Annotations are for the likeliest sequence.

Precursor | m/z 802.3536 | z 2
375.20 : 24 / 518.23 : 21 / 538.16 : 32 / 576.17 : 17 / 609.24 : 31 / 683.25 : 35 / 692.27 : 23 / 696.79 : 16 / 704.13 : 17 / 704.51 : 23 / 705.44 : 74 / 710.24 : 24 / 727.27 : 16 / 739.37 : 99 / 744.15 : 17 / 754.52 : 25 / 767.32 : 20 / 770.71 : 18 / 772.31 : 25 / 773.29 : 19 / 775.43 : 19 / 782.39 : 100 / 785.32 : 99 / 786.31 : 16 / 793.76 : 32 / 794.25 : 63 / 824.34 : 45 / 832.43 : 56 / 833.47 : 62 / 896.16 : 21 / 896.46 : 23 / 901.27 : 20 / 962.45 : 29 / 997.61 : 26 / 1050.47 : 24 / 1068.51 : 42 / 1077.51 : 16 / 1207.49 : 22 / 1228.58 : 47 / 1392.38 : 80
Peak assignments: 375.20 is y3; 704.51 is y6; 754.52 is b7-H2O; 772.31 is b7; 775.43 is y7; 793.76 is p-H2O++; 794.25 is p-NH3++; 832.43 is y8
Peptide candidates:
1) IVGEEDEGAEEAEAR - high
Modified residues: none
Formula: C64H102N18O30
Calculated monoisotopic mass: 1602.7009 Da
Cleavages seen: 4 of 14
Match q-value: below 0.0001
From protein: 3'(2'),5'-bisphosphate nucleotidase 1 (AB1Y20_007560, A0AB34IV76)
Stretches of unproven order: I1-E7, E10-A12, E13-R15

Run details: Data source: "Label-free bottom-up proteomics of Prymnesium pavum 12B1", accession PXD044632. The sample was prepared from Prymnesium parvum. Experimental condition: strain: 12B1; material: lyophilized cell pellet; extract: tryptic peptides (urea/SDS lysate). Protease: trypsin. The instrument in this experiment was Orbitrap Fusion; ions were fragmented by CID. Fragment masses are of low resolution, good to about 0.5 m/z.